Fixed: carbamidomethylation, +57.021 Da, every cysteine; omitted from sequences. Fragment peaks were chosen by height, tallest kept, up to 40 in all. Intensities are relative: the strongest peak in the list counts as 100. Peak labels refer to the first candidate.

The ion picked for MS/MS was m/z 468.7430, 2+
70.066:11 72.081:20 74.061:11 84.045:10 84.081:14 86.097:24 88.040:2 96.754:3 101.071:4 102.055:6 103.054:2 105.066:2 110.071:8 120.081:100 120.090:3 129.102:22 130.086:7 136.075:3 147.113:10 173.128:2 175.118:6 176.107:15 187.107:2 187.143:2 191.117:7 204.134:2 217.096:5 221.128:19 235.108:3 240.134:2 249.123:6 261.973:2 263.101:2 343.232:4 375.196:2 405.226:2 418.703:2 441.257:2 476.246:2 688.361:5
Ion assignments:
| m/z | ion |
|---|---|
| 147.113 | y1 +K |
| 204.134 | y2 +G |
| 688.361 | y7 |
| 249.123 | b2 +FT |
| 129.102 | y1-H2O |
| 130.086 | y1-NH3 |
| 187.107 | y2-NH3 |
| 221.128 | a2 |
| 74.061 | Imm-T |
| 84.045 | Imm-Q-NH3 |
| 84.081 | Imm-K-NH3 |
| 86.097 | Imm-L/I |
| 88.040 | Imm-D |
| 101.071 | Imm-Q |
| 120.081 | Imm-F |
Peptide matches:
* FTGDALQGK 90%
Modified residues: none; Elemental formula: C41H65N11O14; Monoisotopic mass: 935.4712 Da; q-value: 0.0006; Source protein: isoleucine--tRNA ligase (TRIADDRAFT_25814, B3RWY6); Order taken from the database: F1-T2, G3-Q7

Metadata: Organism(s): Trichoplax sp. H2. Sample conditions: material: whole animals. Digestion protease: trypsin. Peptides were fragmented with HCD and the spectra were recorded on Q Exactive.